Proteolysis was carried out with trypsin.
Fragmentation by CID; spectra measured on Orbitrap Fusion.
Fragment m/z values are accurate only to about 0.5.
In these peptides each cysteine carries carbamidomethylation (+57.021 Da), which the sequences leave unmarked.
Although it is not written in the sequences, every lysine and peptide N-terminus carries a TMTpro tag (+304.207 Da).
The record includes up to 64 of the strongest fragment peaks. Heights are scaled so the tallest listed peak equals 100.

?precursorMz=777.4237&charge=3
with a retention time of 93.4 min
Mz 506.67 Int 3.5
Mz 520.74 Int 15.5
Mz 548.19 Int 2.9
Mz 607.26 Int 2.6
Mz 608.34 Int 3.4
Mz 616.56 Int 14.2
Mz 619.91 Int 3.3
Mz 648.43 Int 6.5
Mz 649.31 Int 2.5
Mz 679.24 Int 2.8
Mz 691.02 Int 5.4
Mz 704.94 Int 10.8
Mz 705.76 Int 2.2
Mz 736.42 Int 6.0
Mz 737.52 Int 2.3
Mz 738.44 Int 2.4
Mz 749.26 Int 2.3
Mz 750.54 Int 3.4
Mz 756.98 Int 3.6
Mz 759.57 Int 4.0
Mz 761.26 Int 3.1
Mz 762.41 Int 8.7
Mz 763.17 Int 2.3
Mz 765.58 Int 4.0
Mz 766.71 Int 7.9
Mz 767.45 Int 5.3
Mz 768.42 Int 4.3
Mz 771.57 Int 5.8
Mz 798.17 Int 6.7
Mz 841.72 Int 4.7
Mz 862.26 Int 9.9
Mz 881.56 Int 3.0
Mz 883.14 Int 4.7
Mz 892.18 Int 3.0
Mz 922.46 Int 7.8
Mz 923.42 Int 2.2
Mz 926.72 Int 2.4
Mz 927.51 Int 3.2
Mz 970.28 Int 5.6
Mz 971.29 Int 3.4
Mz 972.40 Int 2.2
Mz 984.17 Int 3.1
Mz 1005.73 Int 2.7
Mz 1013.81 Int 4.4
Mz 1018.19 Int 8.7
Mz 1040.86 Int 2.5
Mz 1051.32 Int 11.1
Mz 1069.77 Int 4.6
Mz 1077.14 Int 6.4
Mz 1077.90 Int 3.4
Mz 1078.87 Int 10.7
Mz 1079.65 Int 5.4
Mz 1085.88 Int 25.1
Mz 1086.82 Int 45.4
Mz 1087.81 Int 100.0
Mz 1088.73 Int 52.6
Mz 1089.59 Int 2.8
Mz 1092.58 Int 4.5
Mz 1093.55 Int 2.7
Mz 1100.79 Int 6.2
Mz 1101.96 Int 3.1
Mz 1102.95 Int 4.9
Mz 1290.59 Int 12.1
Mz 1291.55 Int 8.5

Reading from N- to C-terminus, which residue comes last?
R, that is, arginine.

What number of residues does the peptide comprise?
The peptide is 16 residues long.

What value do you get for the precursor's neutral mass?
In daltons, 2329.249, from (m/z − 1.00728) × 3.

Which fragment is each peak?
ion	m/z
y5	548.19
y7 +ST	736.42
y8 +W	922.46
y10 +GL	1092.58
y12 +PT	1290.59
y13^2 +K	862.26
b3 +SSE	608.34
b4^2 +K	520.74
b8^2	704.94
b9^2 +W	798.17
b11^2 +ST	892.18
b15^2	1078.87
y7+i	737.52
y8+i	923.42
y10+i	1093.55
y12+i	1291.55

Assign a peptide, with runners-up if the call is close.
SSEKPTGLWSTASSQR, probability 99%

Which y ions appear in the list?
y5, y7, y8, y10, y12 and y13.

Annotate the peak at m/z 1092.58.
Peak at m/z 1092.58, assigned y10: the last 10 residues (GLWSTASSQR), charge 1+.

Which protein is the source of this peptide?
LIM domain-containing protein 1 (LIMD1, Q9UGP4), residues 255 to 270.